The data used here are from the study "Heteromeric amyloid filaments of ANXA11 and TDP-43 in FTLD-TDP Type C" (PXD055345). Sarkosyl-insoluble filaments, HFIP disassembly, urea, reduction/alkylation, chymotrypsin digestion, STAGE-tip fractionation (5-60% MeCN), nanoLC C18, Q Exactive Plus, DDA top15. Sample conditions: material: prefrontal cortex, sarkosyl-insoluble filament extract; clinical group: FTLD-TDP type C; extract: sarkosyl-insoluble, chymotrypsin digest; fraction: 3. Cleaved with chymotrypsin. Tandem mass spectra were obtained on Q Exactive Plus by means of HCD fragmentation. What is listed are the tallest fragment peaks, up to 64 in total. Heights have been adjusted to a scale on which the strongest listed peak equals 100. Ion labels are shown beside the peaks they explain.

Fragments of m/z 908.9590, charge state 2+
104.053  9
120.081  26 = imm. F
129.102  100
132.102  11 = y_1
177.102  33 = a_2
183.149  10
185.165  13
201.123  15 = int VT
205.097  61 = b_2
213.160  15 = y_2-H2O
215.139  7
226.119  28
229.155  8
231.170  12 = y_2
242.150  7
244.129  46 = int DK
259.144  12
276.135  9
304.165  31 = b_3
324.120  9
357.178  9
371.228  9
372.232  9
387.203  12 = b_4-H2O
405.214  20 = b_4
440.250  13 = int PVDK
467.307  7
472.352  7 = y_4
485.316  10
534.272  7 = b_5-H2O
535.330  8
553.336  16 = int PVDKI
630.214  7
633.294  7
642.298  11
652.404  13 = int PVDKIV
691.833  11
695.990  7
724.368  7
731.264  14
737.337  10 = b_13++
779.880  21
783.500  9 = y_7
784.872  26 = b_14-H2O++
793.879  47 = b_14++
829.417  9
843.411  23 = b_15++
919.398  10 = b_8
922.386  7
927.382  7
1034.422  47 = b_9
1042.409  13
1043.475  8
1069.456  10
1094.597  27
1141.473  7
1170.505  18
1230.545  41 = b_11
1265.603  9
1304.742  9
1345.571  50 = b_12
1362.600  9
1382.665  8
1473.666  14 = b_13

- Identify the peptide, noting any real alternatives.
  GFVTFDDHDPVDKIVL (99%)

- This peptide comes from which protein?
  Heterogeneous nuclear ribonucleoproteins A2/B1 (HNRNPA2B1, P22626), residues 156 to 171.